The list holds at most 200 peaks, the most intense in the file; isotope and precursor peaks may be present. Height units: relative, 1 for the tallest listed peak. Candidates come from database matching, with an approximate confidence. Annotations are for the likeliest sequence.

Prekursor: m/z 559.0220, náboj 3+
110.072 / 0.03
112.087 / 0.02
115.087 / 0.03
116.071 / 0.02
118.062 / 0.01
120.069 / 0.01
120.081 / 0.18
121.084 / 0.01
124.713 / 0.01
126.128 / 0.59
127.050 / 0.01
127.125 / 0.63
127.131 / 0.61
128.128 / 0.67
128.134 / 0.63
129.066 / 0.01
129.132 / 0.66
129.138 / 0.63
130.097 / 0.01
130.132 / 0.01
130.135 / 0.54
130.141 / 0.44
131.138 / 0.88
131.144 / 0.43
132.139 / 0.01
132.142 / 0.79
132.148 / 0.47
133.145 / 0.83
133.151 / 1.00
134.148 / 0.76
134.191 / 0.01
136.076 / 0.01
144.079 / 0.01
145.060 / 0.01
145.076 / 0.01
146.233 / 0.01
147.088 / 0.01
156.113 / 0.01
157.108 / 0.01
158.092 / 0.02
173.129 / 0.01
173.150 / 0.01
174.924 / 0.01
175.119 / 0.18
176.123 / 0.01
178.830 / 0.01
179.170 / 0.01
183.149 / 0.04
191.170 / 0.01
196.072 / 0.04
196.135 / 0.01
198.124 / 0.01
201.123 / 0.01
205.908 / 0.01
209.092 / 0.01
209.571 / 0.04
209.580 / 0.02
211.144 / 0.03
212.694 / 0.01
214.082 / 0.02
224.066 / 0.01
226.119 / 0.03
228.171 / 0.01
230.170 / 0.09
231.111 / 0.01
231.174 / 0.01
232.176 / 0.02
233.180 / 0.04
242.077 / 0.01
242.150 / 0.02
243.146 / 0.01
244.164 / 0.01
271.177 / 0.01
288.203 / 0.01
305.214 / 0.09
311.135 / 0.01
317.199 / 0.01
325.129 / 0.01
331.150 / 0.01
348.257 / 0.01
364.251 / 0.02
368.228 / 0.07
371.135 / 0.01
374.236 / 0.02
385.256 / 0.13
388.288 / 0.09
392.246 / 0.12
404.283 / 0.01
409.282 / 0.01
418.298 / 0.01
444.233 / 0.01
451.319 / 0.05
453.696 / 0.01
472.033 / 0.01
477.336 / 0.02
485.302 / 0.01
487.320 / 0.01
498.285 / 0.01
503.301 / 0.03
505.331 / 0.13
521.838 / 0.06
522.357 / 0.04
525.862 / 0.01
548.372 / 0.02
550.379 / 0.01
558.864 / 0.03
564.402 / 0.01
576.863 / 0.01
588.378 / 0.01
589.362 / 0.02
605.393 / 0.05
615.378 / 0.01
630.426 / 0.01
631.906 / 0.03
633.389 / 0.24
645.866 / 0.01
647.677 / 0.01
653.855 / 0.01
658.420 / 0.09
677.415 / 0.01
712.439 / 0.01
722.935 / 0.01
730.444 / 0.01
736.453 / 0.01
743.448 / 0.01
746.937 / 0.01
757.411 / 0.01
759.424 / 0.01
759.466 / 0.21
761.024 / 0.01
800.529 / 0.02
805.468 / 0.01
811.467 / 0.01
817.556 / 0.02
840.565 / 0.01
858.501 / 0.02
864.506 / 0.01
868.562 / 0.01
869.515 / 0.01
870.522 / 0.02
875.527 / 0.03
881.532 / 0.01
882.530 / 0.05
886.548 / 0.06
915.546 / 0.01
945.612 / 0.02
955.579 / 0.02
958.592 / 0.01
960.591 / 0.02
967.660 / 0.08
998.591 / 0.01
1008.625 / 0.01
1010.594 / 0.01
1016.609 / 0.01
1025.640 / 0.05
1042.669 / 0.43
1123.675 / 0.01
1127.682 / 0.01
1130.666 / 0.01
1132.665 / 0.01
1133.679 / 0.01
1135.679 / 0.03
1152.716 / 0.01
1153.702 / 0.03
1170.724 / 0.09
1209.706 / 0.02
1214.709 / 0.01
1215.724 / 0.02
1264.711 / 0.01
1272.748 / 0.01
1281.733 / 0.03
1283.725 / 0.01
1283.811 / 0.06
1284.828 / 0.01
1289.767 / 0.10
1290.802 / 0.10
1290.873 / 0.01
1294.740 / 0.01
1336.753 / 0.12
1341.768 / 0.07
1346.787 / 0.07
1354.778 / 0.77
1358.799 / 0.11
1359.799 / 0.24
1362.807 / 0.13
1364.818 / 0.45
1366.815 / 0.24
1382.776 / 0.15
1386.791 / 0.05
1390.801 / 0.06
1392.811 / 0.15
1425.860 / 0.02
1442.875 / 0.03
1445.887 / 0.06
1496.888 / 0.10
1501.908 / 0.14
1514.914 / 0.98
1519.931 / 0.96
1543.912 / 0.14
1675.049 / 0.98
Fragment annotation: 112.09 -> imm. R-NH3; 126.13 -> tag reporter; 127.13 -> tag reporter; 127.13 -> tag reporter; 128.13 -> tag reporter; 128.13 -> tag reporter; 129.13 -> tag reporter; 129.14 -> tag reporter; 130.13 -> tag reporter; 130.14 -> tag reporter; 130.14 -> tag reporter; 131.14 -> tag reporter; 131.14 -> tag reporter; 132.14 -> tag reporter; 132.14 -> tag reporter; 132.15 -> tag reporter; 133.15 -> tag reporter; 133.15 -> tag reporter; 134.15 -> tag reporter; 157.11 -> y1-H2O; 158.09 -> y1-NH3; 175.12 -> y1; 176.12 -> y1 iso1; 271.18 -> y2-NH3; 288.20 -> y2; 305.21 -> intact tag; 364.25 -> a1; 368.23 -> y3-NH3; 385.26 -> y3; 392.25 -> b1; 409.28 -> y4 2+; 477.34 -> a2; 487.32 -> b2-H2O; 505.33 -> b2; 521.84 -> y6 2+; 605.39 -> a3; 615.38 -> b3-H2O; 633.39 -> b3; 730.44 -> b4; 800.53 -> y4-NH3; 817.56 -> y4; 858.50 -> b5; 945.61 -> y5; 1025.64 -> y6-NH3; 1042.67 -> y6; 1153.70 -> y7-NH3; 1170.72 -> y7; 1283.81 -> y8; 1290.80 -> b6; 1675.05 -> prec
Best candidate: (tmtpro)-SLQPQK(tmtpro)PLR
Conf.: 99%
PTMs: a TMTpro tag on the N-terminus and a TMTpro tag on K6; Precursor error: +0.2 ppm; Share of listed intensity explained: 65%; Bond coverage: 8 of 8; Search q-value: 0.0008; Protein: Acyl-coenzyme A thioesterase 1-like (LOC103063836, A0A9F2WIP3); Taxon: Python bivittatus; Measured neutral mass: 1674.044 Da; Peptide ends: one end was not made by the enzyme

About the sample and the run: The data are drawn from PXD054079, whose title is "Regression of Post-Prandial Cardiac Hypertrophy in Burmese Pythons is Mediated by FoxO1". The sample originates from Python bivittatus. The sample: material: heart ventricle tissue; mixed: pooled feeding timepoints (TMT multiplex). The peptides result from digestion with trypsin. Data acquired on Q Exactive HF-X. Processing: isotope clusters collapsed and converted to charge 1; other peaks left as measured.